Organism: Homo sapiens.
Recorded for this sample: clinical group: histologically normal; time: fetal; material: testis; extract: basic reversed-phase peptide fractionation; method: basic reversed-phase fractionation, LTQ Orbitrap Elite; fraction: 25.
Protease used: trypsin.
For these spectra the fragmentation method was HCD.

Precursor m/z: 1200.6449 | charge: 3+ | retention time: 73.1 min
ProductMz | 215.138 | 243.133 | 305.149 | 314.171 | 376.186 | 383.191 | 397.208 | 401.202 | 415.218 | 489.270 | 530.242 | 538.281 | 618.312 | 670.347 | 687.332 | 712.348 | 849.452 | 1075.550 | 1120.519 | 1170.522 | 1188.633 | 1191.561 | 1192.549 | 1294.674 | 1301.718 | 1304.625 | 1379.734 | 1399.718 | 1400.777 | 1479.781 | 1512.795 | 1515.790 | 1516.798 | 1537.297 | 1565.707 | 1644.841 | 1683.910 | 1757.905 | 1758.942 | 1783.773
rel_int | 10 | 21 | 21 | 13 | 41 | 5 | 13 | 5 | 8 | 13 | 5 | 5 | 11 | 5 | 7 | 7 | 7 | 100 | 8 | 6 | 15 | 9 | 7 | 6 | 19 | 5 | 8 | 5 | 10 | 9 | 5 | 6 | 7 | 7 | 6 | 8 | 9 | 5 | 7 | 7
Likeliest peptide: IEATLDSLGISDELKEKLEDVLIPEQQFTLGR - 0.90
Modifications: none
Formula: C159H263N39O55
Calculated monoisotopic mass: 3598.8982 Da
Mass error: +4.1 ppm
Protein match: Tyrosine-protein kinase receptor TYRO3 (TYRO3, Q06418)
Protein's organism: Homo sapiens
Measured neutral mass: 3598.913 Da
Stretches of unproven order: I1-E2, L5-L18, E19-D20, P24-E25, Q26-R32
Interpreted peaks: 215.138 (a2) | 243.133 (b2) | 314.171 (b3) | 397.208 (b4-H2O) | 401.202 (internal ATLD) | 415.218 (b4) | 538.281 (y9 2+) | 712.348 (b7-H2O) | 849.452 (y7) | 1075.550 (y9) | 1188.633 (y10) | 1301.718 (y11) | 1400.777 (y12) | 1644.841 (y14)